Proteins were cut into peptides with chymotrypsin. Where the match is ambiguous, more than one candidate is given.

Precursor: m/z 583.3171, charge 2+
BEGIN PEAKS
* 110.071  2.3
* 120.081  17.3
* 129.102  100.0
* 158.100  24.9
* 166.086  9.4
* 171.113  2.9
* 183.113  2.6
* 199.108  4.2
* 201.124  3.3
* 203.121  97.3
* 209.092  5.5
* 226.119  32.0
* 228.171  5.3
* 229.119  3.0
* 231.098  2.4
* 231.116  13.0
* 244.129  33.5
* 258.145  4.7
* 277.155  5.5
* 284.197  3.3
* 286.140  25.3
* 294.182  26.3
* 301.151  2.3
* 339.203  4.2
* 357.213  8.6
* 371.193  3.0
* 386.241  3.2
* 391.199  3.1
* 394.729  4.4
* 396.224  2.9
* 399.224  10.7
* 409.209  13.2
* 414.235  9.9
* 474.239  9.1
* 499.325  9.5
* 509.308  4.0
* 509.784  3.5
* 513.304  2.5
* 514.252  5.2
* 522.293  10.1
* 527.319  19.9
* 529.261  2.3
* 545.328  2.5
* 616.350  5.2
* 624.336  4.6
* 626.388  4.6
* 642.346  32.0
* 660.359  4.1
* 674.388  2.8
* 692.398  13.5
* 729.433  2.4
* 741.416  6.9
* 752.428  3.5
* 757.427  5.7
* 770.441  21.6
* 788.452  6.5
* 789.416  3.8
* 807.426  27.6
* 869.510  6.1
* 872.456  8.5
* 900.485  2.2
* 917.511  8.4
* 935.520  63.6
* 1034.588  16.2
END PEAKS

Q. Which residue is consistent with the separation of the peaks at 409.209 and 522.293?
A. The gap is 113.084, which matches leucine or isoleucine (L/I), residue mass 113.084.

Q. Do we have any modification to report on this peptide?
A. No reportable modification.

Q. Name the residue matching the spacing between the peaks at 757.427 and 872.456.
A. The residue mass of aspartate (D) is 115.027, which matches the gap of 115.029.

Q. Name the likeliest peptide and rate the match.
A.
#1 MVKDGLLDKF - 99%

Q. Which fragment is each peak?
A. 203.121 (a2+) | 935.520 (y8+) | 244.129 (int. KD) | 807.426 (y7+) | 294.182 (y2+) | 286.140 (int. DGL) | 120.081 (imm(F)) | 1034.588 (y9+) | 692.398 (y6+) | 409.209 (y3+) | 231.116 (b2+) | 399.224 (int. DGLL) | 522.293 (y4+) | 414.235 (int. KDGL) | 166.086 (y1+) | 474.239 (b4+) | 357.213 (int. LDK) | 872.456 (b8+) | 917.511 (y8-H2O+) | 757.427 (b7+) | 277.155 (y2-NH3+) | 228.171 (int. VK) | 789.416 (y7-H2O+) | 201.124 (int. LD-CO) | 284.197 (int. GLL) | 391.199 (y3-H2O+) | 229.119 (int. LD) | 171.113 (int. GL) | 674.388 (y6-H2O+) | 729.433 (a7+) | 301.151 (int. KDG)

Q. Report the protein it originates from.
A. Putative H/ACA ribonucleoprotein complex subunit 4 (dkc-1, O17919), residues 380 to 389.

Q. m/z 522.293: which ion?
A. mz=522.293; ion=y4+; description=the last 4 residues (LDKF), charge 1+

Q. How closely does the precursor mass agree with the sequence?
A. Error -1.4 ppm vs. calculated m/z 583.3179.